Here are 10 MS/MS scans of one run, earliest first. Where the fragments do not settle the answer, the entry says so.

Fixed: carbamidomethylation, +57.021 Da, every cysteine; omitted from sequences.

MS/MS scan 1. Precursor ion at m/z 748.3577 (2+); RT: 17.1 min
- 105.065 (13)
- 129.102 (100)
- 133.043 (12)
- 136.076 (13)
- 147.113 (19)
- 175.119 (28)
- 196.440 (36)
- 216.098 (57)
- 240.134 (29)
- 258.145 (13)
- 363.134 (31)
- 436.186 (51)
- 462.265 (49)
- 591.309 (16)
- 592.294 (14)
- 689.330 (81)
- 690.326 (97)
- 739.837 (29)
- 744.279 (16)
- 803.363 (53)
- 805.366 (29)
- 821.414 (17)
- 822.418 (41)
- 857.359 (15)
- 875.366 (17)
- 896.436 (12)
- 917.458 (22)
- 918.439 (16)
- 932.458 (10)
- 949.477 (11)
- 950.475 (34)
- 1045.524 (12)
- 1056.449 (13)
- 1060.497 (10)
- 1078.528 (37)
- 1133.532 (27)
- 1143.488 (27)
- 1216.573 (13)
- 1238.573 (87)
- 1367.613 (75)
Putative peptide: KECQQMVESLSR via the M+1 peak
ID confidence: 0.90
Formula: C59H103N19O22S2
Matched intensity: 21%
Bond coverage: 6 of 11
Matched peaks: 175.12 (y1); 462.27 (y4); 591.31 (y5); 821.41 (y7); 949.48 (y8); 258.15 (b2); 932.46 (y8-17); 1060.50 (y9-17); 240.13 (b2-18); 133.04 (imm(C(cam))); 822.42 (y7 13C); 950.48 (y8 13C)

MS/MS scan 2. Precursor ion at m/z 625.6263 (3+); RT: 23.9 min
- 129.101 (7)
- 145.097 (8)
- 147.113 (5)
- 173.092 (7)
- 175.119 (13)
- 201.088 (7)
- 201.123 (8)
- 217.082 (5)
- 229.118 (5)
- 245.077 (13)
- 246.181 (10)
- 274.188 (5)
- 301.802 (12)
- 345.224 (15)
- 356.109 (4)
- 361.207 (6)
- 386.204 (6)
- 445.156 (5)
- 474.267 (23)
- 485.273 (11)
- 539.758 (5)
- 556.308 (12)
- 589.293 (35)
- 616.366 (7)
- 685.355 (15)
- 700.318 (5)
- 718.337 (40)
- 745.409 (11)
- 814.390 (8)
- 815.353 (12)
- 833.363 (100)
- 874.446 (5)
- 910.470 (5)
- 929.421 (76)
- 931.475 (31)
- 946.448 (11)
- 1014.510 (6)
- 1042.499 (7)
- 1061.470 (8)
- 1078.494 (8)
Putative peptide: KQ[Deamidated]QVAEEDIDEDEAVR
ID confidence: 0.60
Alternatives: KQQ[Deamidated]VAEEDIDEDEAVR - 0.40
The doubt is over which residue is modified.
Matched peaks under the best match: 175.12 (y1); 274.19 (y2); 345.22 (y3); 474.27 (y4); 589.29 (y5); 718.34 (y6); 833.36 (y7); 946.45 (y8); 1061.47 (y9); 386.20 (b3); 485.27 (b4); 556.31 (b5); 685.36 (b6); 814.39 (b7); 929.42 (b8); 1042.50 (b9); 815.35 (y7-18); 1014.51 (a9); 173.09 (int AE-28); 201.09 (int AE); 201.12 (int DI-28); 217.08 (int ED-28); 229.12 (int DI); 245.08 (int ED); 445.16 (int AEED)

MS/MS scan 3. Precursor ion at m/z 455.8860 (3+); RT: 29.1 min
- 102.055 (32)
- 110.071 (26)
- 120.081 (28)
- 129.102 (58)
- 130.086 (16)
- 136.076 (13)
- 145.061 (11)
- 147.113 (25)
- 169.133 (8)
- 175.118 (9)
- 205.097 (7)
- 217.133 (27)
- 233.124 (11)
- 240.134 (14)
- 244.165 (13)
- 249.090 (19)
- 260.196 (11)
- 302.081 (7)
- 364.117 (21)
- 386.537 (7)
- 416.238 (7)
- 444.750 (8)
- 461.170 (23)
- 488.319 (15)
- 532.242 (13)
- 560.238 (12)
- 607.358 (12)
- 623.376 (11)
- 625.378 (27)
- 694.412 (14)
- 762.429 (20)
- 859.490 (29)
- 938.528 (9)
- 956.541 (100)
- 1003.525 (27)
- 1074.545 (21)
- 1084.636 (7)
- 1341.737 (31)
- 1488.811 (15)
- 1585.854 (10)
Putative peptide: GSM[Oxidation]AN[Deamidated]GHAYSILK
ID confidence: 0.98
Formula: C58H92N16O20S
Matched intensity: 29%
Bond coverage: 8 of 12
Matched peaks: 147.11 (y1); 260.20 (y2); 623.38 (y5); 694.41 (y6); 416.24 (y7(2+)); 444.75 (y8(2+)); 1003.53 (y9); 145.06 (b2); 129.10 (y1-18); 130.09 (y1-17); 110.07 (imm(H)); 136.08 (imm(Y))

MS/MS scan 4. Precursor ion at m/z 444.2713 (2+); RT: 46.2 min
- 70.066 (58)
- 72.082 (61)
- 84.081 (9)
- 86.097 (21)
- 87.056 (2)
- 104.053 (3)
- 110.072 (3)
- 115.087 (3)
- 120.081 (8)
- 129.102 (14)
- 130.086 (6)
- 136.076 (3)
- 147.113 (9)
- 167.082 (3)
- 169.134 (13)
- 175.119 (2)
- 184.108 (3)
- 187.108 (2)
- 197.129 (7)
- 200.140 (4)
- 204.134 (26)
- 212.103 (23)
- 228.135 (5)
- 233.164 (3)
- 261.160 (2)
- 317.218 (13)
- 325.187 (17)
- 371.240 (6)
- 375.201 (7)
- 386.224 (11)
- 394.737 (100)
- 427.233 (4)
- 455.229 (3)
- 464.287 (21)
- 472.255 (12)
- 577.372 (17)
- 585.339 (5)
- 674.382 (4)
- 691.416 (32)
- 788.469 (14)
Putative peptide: VPNIFIGK
ID confidence: 0.99
Formula: C43H70N10O10
Matched intensity: 95%
Bond coverage: 7 of 7
Matched peaks: 147.11 (y1); 204.13 (y2); 317.22 (y3); 464.29 (y4); 577.37 (y5); 691.42 (y6); 788.47 (y7); 394.74 (y7(2+)); 197.13 (b2); 129.10 (y1-18); 130.09 (y1-17); 187.11 (y2-17); 674.38 (y6-17); 386.22 (y7-17(2+)); 169.13 (a2); 184.11 (int PN-28); 200.14 (int NI-28); 212.10 (int PN); 228.14 (int NI); 233.16 (int IF-28); 261.16 (int IF); 325.19 (int PNI); 375.20 (int NIF); 472.26 (int PNIF); 585.34 (int PNIFI); 70.07 (imm(P)); 72.08 (imm(V)); 84.08 (imm(K-17)); 86.10 (imm(L/I)); 87.06 (imm(N)); 120.08 (imm(F))

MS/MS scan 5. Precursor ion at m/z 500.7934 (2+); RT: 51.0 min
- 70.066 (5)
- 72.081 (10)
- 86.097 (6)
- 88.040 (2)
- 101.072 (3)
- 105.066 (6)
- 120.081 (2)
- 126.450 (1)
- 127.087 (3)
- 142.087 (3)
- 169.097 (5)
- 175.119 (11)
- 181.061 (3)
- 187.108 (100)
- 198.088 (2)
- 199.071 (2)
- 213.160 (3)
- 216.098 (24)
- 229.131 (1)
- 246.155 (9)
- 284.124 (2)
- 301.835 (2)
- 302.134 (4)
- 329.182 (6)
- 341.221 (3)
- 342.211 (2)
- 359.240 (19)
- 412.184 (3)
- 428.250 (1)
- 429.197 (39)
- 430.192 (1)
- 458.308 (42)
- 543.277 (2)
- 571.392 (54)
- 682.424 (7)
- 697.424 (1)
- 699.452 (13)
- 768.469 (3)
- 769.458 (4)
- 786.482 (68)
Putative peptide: SVDQIIVAR
ID confidence: 0.85
Alternatives: SVDQIVIAR - 0.10
Two adjacent residues could be the other way round.
Formula: C43H77N13O14
Matched intensity: 58%
Bond coverage: 6 of 8
Matched peaks under the best match: 175.12 (y1); 246.16 (y2); 458.31 (y4); 571.39 (y5); 699.45 (y6); 187.11 (b2); 302.13 (b3); 430.19 (b4); 543.28 (b5); 229.13 (y2-17); 682.42 (y6-17); 169.10 (b2-18); 284.12 (b3-18); 412.18 (b4-18); 213.16 (int IV); 72.08 (imm(V)); 86.10 (imm(L/I)); 88.04 (imm(D)); 101.07 (imm(Q))

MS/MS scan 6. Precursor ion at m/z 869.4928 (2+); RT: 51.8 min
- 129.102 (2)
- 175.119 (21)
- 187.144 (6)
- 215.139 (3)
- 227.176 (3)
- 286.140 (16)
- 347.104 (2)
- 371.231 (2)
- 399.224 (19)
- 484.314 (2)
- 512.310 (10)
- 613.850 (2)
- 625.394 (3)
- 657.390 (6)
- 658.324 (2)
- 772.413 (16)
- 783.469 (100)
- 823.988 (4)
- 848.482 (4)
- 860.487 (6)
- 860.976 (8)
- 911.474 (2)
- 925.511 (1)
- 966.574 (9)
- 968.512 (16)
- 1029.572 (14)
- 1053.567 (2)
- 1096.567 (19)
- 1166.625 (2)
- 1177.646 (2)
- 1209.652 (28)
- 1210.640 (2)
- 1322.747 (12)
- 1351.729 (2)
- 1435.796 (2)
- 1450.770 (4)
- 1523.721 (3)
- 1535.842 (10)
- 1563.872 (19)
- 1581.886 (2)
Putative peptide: GDILILQGRPCQVIR
ID confidence: 0.99
Formula: C75H132N24O21S
Matched intensity: 82%
Bond coverage: 9 of 14
Matched peaks: 175.12 (y1); 772.41 (y6); 613.85 (y10(2+)); 783.47 (y13(2+)); 286.14 (b3); 399.22 (b4); 512.31 (b5); 625.39 (b6); 966.57 (b9); 1351.73 (b12); 1450.77 (b13); 1563.87 (b14); 968.51 (y8-17); 1096.57 (y9-17); 1209.65 (y10-17); 1322.75 (y11-17); 371.23 (a4); 484.31 (a5); 860.49 (prec-18(2+)); 860.98 (prec-17(2+)); 227.18 (int IL)

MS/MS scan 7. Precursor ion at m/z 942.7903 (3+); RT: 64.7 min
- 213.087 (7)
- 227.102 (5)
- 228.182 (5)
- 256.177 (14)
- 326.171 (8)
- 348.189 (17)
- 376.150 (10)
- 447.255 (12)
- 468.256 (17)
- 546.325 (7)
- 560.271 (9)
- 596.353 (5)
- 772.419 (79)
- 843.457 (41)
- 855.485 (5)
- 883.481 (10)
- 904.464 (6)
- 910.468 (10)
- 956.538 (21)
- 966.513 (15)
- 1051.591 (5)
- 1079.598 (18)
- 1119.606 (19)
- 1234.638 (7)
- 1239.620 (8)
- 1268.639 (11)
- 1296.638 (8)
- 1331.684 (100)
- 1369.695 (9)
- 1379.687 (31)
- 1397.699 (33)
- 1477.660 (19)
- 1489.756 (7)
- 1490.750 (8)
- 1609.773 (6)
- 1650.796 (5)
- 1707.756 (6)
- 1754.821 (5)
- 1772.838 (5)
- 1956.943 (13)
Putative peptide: RVPDKTWT[Phospho]LCGTPDYLAPEVVSNK
ID confidence: 0.90
Alternatives: RVPDKT[Phospho]WTLCGTPDYLAPEVVSNK - 0.10
The doubt is over which residue is modified.
Formula: C122H193N32O41PS
Matched intensity: 84%
Bond coverage: 14 of 23
Matched peaks under the best match: 348.19 (y3); 447.26 (y4); 546.33 (y5); 772.42 (y7); 843.46 (y8); 956.54 (y9); 1119.61 (y10); 1234.64 (y11); 1331.68 (y12); 1489.76 (y14); 256.18 (b2); 468.26 (b4); 596.35 (b5); 883.48 (b7); 1707.76 (b14); 966.51 (b8-98); 1079.60 (b9-98); 1239.62 (b10-98); 1397.70 (b12-98); 1477.66 (b12-18); 1609.77 (b14-98); 1772.84 (b15-98); 228.18 (a2); 855.49 (a7); 213.09 (int PD); 227.10 (int PE); 326.17 (int PEV); 376.15 (int PDY); 560.27 (int PDYLA); 1490.75 (y14 13C)

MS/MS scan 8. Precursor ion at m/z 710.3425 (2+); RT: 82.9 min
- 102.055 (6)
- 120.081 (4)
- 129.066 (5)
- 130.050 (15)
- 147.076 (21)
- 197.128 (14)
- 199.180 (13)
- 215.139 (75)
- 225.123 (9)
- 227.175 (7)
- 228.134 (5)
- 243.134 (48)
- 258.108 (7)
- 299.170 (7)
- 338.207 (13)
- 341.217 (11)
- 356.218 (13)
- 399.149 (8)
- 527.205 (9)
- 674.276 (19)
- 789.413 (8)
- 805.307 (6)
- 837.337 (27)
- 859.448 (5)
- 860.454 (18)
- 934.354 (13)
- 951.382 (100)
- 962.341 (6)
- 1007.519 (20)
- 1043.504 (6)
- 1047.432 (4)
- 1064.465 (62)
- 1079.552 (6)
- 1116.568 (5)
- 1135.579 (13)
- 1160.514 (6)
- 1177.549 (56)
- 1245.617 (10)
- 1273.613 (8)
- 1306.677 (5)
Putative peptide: EILLNYFQTEQ plus a sodium ion in place of a proton (+21.982 Da), site not determined
ID confidence: 0.90
Matched peaks: 147.08 (y1); 399.15 (y3); 527.21 (y4); 674.28 (y5); 837.34 (y6); 951.38 (y7); 1064.47 (y8); 1177.55 (y9); 243.13 (b2); 356.22 (b3); 1273.61 (b10); 129.07 (y1-18); 130.05 (y1-17); 934.35 (y7-17); 1047.43 (y8-17); 1160.51 (y9-17); 225.12 (b2-18); 338.21 (b3-18); 102.06 (a1); 215.14 (a2); 1245.62 (a10); 199.18 (int IL-28); 227.18 (int IL); 228.13 (int LN); 341.22 (int LLN); 120.08 (imm(F))

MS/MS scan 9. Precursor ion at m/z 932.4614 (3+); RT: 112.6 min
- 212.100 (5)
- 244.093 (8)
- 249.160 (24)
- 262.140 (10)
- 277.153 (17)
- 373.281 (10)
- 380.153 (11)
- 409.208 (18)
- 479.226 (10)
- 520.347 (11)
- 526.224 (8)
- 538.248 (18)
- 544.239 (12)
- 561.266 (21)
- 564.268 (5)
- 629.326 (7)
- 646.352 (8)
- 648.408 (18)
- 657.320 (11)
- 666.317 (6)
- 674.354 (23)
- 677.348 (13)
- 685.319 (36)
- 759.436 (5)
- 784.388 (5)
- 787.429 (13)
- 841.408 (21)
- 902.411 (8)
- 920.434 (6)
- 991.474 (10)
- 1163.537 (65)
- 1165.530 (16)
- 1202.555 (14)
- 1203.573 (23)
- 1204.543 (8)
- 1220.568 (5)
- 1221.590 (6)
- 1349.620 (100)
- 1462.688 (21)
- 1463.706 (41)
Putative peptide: LYTDAINEAQTILWN[Ammonia-loss]GPAGVFEFDK
ID confidence: 0.70
Matched peaks: 262.14 (y2); 409.21 (y3); 538.25 (y4); 685.32 (y5); 784.39 (y6); 841.41 (y7); 1163.54 (y11); 1349.62 (y12); 1462.69 (y13); 277.15 (b2); 564.27 (b5); 677.35 (b6); 920.43 (b8); 991.47 (b9); 1220.57 (b11); 666.32 (y12-18(2+)); 1202.56 (b11-18); 249.16 (a2); 244.09 (int NE)

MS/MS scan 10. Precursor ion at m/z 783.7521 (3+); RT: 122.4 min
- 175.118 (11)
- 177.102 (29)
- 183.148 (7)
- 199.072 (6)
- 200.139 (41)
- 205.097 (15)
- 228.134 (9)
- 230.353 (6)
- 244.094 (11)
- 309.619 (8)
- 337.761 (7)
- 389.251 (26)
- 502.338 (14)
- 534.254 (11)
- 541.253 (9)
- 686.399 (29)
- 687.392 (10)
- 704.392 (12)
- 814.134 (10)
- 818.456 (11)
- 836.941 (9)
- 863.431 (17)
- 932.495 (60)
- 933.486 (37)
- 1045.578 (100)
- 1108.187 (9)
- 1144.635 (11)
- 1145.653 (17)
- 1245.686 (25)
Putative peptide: GFTDLLTDAGLTVLNNW[Oxidation]LLTR
ID confidence: 0.75
Matched peaks: 175.12 (y1); 389.25 (y3); 502.34 (y4); 818.46 (y6); 932.50 (y7); 1045.58 (y8); 1144.64 (y9); 1245.69 (y10); 205.10 (b2); 534.25 (b5); 863.43 (b8); 686.40 (y5-18); 687.39 (y5-17); 177.10 (a2); 200.14 (int LN-28); 228.13 (int LN); 244.09 (int DAG)

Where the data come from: The sample under study is from Sordaria macrospora. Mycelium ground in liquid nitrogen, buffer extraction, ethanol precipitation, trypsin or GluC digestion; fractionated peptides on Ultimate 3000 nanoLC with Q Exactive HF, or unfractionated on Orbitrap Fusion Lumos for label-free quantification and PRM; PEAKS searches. Sample details: strain: R19027 (wild type); genotype: wild type; genome: PRJNA391581; material: mycelium; time: 7 days; medium: BMM liquid medium; method: trypsin digestion, pH 8. The sample was digested using trypsin.